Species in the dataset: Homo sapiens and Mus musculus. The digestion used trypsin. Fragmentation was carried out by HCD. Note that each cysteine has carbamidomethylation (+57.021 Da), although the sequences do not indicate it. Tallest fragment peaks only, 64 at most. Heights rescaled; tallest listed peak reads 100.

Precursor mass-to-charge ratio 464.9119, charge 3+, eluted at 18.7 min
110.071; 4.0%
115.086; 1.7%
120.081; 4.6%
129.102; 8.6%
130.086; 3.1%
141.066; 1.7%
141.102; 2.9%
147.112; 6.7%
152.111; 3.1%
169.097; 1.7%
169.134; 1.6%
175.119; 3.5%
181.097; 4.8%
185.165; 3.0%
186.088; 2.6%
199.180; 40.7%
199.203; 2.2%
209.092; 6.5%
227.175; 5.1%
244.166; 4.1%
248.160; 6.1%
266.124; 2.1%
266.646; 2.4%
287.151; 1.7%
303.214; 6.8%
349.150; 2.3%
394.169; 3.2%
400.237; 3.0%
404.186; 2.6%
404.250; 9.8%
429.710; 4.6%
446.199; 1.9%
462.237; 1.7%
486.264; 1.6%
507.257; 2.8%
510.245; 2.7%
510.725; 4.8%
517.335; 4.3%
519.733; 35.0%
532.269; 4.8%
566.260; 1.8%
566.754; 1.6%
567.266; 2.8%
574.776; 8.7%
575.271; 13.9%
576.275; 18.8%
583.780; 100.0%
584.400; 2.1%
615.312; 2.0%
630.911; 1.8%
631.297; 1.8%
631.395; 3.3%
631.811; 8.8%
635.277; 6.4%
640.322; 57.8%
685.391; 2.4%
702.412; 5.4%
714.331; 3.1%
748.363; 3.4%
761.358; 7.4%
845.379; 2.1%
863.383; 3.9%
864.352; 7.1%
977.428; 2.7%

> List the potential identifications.
LIFRESDNDRK
Probability correct: 99%

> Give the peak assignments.
120.081: immonium F, 129.102: y1-H2O, 130.086: y1-NH3, 147.112: y1, 152.111: y2²⁺, 199.180: a2, 227.175: b2, 266.646: y4²⁺, 303.214: y2, 510.245: y8²⁺, 574.776: y9-H2O²⁺, 575.271: y9-NH3²⁺, 583.780: y9²⁺, 631.811: y10-NH3²⁺, 640.322: y10²⁺, 845.379: y7-H2O, 863.383: y7

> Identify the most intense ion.
m/z 583.780, ion y9²⁺, the last 9 residues (FRESDNDRK), charge 2+.

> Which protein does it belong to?
Inositol polyphosphate-5-phosphatase A (INPP5A, Q14642, Homo sapiens), residues 266 to 276; it is shared, with other genes numbering 1.

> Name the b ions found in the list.
b2.